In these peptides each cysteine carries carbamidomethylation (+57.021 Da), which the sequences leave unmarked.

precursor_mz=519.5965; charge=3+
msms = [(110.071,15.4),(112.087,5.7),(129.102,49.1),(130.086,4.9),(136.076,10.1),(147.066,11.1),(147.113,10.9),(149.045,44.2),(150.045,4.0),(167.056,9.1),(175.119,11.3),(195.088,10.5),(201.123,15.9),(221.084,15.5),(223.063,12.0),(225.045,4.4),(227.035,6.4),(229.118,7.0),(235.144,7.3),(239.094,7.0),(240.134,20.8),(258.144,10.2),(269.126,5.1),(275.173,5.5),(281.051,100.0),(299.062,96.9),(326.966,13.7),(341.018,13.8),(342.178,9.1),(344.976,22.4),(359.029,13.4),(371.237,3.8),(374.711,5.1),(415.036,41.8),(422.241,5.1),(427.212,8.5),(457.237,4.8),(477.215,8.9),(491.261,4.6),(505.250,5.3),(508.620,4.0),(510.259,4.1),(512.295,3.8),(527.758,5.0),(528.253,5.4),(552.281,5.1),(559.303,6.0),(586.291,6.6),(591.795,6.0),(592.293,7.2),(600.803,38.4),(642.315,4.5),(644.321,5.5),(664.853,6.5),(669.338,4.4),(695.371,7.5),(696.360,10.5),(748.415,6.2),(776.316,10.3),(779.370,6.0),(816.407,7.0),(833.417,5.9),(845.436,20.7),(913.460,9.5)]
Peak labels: {"147.113": "y(1) +K", "816.407": "y(7)", "913.460": "y(8) +P", "457.237": "y(8)²⁺", "258.144": "b(3) +GSL", "644.321": "b(6) +EKE", "129.102": "y(1)-H2O", "130.086": "y(1)-NH3", "201.123": "y(2)-NH3", "240.134": "b(3)-H2O"}
Interpretation: GSLEKEPPEDKEAK
Confidence in the match: 0.90
Also possible: -
Modified residues: none
Elemental formula: C66H109N17O26
Monoisotopic mass: 1555.7730 Da
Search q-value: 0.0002
Precursor neutral mass: 1555.768 Da
Residues the ladder does not order: G1-L3, E4-E6, P8-A13

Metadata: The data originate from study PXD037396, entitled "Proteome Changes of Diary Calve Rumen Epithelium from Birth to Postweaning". Sample source (organism): Bos taurus. Rumen epithelium ground in liquid nitrogen, lysed in urea buffer, reduced, alkylated, acetone precipitated, trypsin digested and C18 desalted. Label-free nanoLC-MS/MS on a C18 column with a Q Exactive HF, data-dependent top-40 HCD. Conditions of this sample: strain: Holstein; material: rumen epithelium. Protein cleavage by trypsin. Measured on Q Exactive HF (HCD).